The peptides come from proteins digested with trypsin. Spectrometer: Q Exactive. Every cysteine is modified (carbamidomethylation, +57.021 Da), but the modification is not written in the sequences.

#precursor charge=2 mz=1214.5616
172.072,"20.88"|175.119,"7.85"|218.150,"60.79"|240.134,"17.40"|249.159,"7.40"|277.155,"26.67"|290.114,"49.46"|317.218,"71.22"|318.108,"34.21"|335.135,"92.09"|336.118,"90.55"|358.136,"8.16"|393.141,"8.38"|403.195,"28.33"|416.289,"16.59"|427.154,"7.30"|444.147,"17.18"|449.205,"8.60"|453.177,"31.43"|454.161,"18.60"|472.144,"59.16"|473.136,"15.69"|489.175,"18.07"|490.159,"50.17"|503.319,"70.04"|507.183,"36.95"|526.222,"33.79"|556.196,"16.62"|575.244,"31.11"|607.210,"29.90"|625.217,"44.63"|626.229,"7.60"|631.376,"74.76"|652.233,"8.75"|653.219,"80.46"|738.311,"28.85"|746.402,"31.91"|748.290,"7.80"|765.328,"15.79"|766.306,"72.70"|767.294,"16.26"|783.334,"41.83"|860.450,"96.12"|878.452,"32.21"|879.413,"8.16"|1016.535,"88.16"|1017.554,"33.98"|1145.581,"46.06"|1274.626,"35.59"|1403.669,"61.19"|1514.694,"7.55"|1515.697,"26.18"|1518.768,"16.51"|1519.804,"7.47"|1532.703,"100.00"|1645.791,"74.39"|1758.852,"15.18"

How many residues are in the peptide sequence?
Its length is 22 residues.

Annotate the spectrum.
y2 = 218.150, y3 = 317.218, y4 = 416.289, y5 = 503.319, y6 = 631.376, y7 = 746.402, y8 = 860.450, y10 = 1016.535, y11 = 1145.581, y12 = 1274.626, y13 = 1403.669, y14 = 1532.703, y15 = 1645.791, b2 = 172.072, b3 = 335.135, b5 = 507.183, b7 = 783.334, y14-H2O = 1514.694, y14-NH3 = 1515.697, b3-NH3 = 318.108, b5-H2O = 489.175, b5-NH3 = 490.159, b6-H2O = 652.233, b6-NH3 = 653.219, b7-H2O = 765.328, b7-NH3 = 766.306, YL-CO internal = 249.159, YL internal = 277.155, YGD internal = 336.118, NDQ internal = 358.136, GYGD internal = 393.141, GDYL internal = 449.205

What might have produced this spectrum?
NGYGDYLIEEEEGVNDQSVVAK
Match confidence: 0.99

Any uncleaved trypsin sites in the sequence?
No missed cleavages.

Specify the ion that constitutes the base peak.
m/z 1532.703: y14, the last 14 residues (EEEEGVNDQSVVAK), charge 1+.